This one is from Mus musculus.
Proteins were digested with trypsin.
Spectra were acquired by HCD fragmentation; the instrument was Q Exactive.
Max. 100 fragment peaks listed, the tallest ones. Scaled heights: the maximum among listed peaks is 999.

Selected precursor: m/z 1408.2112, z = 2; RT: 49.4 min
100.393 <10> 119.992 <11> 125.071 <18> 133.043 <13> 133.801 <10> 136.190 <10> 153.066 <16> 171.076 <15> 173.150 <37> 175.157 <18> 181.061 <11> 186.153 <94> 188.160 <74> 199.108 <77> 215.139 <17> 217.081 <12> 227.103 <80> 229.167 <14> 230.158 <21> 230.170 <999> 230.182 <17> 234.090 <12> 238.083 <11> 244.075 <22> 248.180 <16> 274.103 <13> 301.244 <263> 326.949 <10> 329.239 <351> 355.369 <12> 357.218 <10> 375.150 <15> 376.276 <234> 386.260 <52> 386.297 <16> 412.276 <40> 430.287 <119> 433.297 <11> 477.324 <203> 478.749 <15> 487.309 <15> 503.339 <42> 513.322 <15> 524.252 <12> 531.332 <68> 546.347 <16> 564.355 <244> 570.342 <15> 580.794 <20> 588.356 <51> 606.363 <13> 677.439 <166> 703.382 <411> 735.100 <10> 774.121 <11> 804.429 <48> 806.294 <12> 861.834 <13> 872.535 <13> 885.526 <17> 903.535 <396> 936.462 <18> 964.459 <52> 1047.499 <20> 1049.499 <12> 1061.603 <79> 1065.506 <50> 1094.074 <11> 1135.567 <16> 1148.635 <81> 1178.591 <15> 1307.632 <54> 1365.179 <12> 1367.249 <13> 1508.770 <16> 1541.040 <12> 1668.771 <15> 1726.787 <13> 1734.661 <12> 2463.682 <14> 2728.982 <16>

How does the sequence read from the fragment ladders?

For the precursor at m/z 1408.2112 in charge state 2+, the neutral mass is 2814.408 Da.

Reading from the C-terminal end, the y series starts at water plus a proton (19.018):
y1 376.276: +357.258 = K(+229.16)
y2 477.324: +101.048 = T
y3 564.355: +87.031 = S
y4 677.439: +113.084 = L/I
y6 903.535: +226.096 = a gap that fits E + P (order open)
y8 1061.603: +158.068 = a gap that fits A + S, or G + T (order open)
y9 1148.635: +87.032 = S
y(n) 1508.770: +360.135 = a gap (residues unknown)
From the final y ion to the whole peptide (MH+): 1306.65 = a gap (residues unknown)

Stepping through the b ions from the N-terminus, beginning from a proton (1.007):
b1 329.239: +328.232 = V with the terminal +229.16
b2 430.287: +101.048 = T
b3 531.332: +101.045 = T
b4 588.356: +57.024 = G
b5 703.382: +115.026 = D
b6 804.429: +101.047 = T
b7 964.459: +160.030 = C(+57.02)
b8 1065.506: +101.047 = T
b9 1178.591: +113.085 = L/I
b10 1307.632: +129.041 = E

Result: [+229.1629]-VTTGDTC[+57.0215]TLE<360.135>S<158.068><226.096>LSTK[+229.1629], incomplete where a mass is shown. Any L could be I.

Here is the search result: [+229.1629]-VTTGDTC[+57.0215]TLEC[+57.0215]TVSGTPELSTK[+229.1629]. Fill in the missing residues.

- C[+57.0215]TV: calculated 360.147, observed 360.135
- GT: calculated 158.069, observed 158.068
- PE: calculated 226.095, observed 226.096
Whole peptide: calculated 2814.403 Da, measured 2814.408.

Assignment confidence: 99%
Peak assignments: 230.170 tag ion, 703.382 b5, 903.535 y6, 329.239 b1, 301.244 a1, 564.355 y3, 376.276 y1, 477.324 y2, 677.439 y4, 430.287 b2, 1148.635 y9, 227.103 internal PE, 1061.603 y8, 199.108 internal TP, 531.332 b3, 1307.632 b10, 964.459 b7, 588.356 b4, 1065.506 b8, 804.429 b6, 503.339 a3, 412.276 b2-18, 1047.499 b8-18, 936.462 a7, 215.139 internal TL, 885.526 y6-18, 546.347 y3-18, 1508.770 y12, 570.342 b4-18, 513.322 b3-18, 1178.591 b9, 375.150 internal TTGD, 274.103 internal TGD, 133.043 immonium C(cam), 217.081 internal DT